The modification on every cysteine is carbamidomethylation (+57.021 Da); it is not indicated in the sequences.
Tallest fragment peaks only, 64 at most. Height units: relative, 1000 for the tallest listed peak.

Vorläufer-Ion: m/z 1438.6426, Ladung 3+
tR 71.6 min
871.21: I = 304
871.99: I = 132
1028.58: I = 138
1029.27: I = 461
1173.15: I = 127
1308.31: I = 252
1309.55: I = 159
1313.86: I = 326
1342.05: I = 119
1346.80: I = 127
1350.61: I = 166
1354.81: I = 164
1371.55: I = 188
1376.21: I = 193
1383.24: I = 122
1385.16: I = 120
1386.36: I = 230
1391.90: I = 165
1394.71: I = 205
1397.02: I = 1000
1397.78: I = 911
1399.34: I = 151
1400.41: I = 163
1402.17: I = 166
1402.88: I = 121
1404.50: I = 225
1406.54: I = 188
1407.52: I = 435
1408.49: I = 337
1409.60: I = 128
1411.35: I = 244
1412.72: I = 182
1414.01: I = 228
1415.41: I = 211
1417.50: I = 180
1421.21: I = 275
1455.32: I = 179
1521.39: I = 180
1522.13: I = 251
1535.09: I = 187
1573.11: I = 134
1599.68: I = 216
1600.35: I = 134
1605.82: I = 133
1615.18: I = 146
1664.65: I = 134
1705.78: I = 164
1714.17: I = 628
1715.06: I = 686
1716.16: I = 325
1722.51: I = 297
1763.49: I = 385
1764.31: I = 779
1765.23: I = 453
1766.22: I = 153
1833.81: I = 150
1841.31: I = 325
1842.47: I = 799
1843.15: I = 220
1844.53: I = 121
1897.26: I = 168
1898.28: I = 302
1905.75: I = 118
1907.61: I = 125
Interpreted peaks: 1397.02 y24++ | 1714.17 y29++ | 1029.27 y18++ | 1763.49 y30++ | 1313.86 y34+++ | 871.21 y7 | 1722.51 b30++ | 1406.54 b12 | 1535.09 y26++ | 1346.80 y35+++ | 1905.75 y33++
Candidate: YLVQQGVVTEECDPYFDTIGCSHPGCEPGFPTPQCLR
Estimated probability: 0.90
Lower-ranked matches: nothing close
Formula: C187H277N49O61S4 | Mass error: +2.3 ppm | Explained intensity: 24% | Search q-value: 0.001

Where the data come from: The protein sample was treated with trypsin for digestion. Frag. method: CID. Fragment masses are of low resolution, good to about 0.5 m/z.